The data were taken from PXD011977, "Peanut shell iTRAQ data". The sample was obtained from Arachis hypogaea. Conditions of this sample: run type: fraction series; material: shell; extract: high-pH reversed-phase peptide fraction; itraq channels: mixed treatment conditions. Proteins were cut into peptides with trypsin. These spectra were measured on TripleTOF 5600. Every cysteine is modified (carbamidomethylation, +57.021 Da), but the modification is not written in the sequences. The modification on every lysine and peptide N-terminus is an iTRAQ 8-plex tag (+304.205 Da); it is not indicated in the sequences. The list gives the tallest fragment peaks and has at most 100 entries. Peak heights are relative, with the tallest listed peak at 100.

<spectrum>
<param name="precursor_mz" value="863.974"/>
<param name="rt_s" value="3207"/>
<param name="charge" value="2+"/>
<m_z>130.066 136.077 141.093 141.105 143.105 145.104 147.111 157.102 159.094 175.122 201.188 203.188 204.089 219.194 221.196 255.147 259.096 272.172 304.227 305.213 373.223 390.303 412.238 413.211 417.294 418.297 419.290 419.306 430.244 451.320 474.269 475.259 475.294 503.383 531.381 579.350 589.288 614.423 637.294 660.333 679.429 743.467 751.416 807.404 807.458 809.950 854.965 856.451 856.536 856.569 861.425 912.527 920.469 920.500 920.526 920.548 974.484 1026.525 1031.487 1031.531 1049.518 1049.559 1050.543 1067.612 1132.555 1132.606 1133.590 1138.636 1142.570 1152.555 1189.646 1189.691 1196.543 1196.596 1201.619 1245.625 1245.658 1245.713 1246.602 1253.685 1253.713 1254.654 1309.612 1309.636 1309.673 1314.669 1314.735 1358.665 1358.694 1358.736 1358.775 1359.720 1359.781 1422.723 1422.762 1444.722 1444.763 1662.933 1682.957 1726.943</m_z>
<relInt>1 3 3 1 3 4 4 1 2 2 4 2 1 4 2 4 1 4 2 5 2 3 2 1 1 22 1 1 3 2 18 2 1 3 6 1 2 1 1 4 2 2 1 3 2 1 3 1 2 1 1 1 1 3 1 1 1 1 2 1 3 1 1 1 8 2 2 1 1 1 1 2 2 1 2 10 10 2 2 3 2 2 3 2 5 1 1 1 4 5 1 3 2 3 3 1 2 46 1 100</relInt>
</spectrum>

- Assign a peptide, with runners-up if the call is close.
  1. IIM(+15.99)ELFADTTPR, probability 99%

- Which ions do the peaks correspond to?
  1726.943 → parent
418.297 → b1
474.269 → y4
531.381 → b2
305.213 → whole tag
255.147 → y2-NH3
272.172 → y2
660.333 → y6
1049.518 → y9
390.303 → a1
854.965 → parent-H2O^2
1253.685 → b8
503.383 → a2
807.404 → y7
807.458 → b4
589.288 → y5
175.122 → y1
1309.636 → y11
1196.543 → y10
373.223 → y3
920.469 → y8
1138.636 → b7
1067.612 → b6
1031.531 → y9-H2O
920.548 → b5

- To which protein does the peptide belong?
  Peptidyl-prolyl cis-trans isomerase (Ahy_B09g098848, A0A444XS96), residues 20 to 31; the same sequence is also encoded elsewhere (other genes: 2).